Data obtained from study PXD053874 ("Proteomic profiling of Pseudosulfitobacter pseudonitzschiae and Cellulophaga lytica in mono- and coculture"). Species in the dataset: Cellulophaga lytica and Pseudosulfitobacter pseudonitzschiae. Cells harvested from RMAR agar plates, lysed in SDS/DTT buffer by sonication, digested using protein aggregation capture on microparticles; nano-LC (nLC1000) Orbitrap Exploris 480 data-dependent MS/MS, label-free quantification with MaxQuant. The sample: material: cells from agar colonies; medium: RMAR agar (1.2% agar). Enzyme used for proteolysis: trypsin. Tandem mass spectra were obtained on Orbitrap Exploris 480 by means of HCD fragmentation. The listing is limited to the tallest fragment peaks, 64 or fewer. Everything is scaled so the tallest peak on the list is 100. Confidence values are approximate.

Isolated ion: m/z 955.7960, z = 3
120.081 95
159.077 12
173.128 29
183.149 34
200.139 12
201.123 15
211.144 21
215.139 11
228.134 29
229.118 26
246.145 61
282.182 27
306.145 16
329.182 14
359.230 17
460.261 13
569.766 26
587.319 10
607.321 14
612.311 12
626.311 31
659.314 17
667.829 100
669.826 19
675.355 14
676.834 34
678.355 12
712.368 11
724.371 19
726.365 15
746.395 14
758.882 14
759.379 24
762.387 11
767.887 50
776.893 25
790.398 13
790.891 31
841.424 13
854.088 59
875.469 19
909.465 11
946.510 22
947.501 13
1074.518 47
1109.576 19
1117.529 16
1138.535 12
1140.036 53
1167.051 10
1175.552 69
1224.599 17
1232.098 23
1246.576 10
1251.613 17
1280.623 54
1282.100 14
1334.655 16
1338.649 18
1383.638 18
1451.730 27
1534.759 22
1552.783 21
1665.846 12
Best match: TGFPLAMGENLHTIHEFEYAFNQAK
ID confidence: 99%
Runners-up: -
Formula: C131H189N33O38S; Intensity explained: 38%; Bond coverage: 12 of 24; Protein: Mandelate racemase (Celly_0412, F0RIC1); Residues: 242-266; Protein's organism: Cellulophaga lytica; Stretches of unproven order: T1-G2, G8-I14, F17-E18, F21-K25
Fragment matches:
120.081 95 immonium F
159.077 12 b2
173.128 29 ?
183.149 34 ?
200.139 12 y2-H2O
201.123 15 y2-NH3
211.144 21 ?
215.139 11 ?
228.134 29 ?
229.118 26 ?
246.145 61 ?
282.182 27 int(PLA)
306.145 16 b3
329.182 14 y3-NH3
359.230 17 ?
460.261 13 ?
569.766 26 ?
587.319 10 b6
607.321 14 y5
612.311 12 ?
626.311 31 ?
659.314 17 ?
667.829 100 ?
669.826 19 ?
675.355 14 ?
676.834 34 ?
678.355 12 y6
712.368 11 ?
724.371 19 ?
726.365 15 ?
746.395 14 ?
758.882 14 ?
759.379 24 ?
762.387 11 ?
767.887 50 ?
776.893 25 ?
790.398 13 ?
790.891 31 ?
841.424 13 y7
854.088 59 y22+++
875.469 19 ?
909.465 11 ?
946.510 22 ?
947.501 13 ?
1074.518 47 y18++
1109.576 19 ?
1117.529 16 y9
1138.535 12 ?
1140.036 53 y19++
1167.051 10 y20-NH3++
1175.552 69 y20++
1224.599 17 ?
1232.098 23 y21++
1246.576 10 y10
1251.613 17 ?
1280.623 54 y22++
1282.100 14 ?
1334.655 16 ?
1338.649 18 ?
1383.638 18 y11
1451.730 27 ?
1534.759 22 ?
1552.783 21 ?
1665.846 12 ?
Looks chimeric with: SLPNNVHLAYDNLTINI, charge 2, m/z 956.01; its peaks: y2 at 246.145; y3 at 359.230; b7 at 762.387; b8 at 875.469; b9 at 946.510; b10 at 1109.576; b11 at 1224.599; b12 at 1338.649; b13 at 1451.730; b14 at 1552.783